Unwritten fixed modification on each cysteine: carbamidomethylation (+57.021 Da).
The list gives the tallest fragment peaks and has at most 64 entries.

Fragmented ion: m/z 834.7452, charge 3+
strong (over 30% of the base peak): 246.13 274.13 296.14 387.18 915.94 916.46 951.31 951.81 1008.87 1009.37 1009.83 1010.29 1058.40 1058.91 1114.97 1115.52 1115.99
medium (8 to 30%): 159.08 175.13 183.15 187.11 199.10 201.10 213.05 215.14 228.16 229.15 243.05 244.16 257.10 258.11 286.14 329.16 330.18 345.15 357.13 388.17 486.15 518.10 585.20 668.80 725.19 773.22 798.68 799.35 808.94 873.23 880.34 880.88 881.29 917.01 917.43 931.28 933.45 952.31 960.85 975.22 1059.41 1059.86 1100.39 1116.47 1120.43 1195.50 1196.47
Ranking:
* LCLVDAAYFINTSSPSMFRPGR: 0.99
Mods: only the fixed ones; Precursor mass error: -2.3 ppm; Explained intensity: 37%; Bond coverage: 11 of 21; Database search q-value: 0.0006; Measured neutral mass: 2501.214 Da
Annotated peaks:
ion	m/z
y1	175.13
y2-NH3	215.14
a2	246.13
b2	274.13
y3	329.16
b3	387.18
b3 isotope	388.17
b4	486.15
y12++	668.80
y14++	799.35
y15++	880.34
y16++	915.94
y17++	951.81
y18++	1008.87
y19++	1058.91
y20++	1115.52
y21++	1195.50

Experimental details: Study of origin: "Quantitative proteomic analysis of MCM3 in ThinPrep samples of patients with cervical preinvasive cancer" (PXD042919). The sample originates from Homo sapiens. Experimental condition: material: cervical cytology cells (ThinPrep liquid-based sample); method: Orbitrap Fusion Lumos, DDA. For digestion, trypsin was used. Fragment m/z values are accurate only to about 0.5.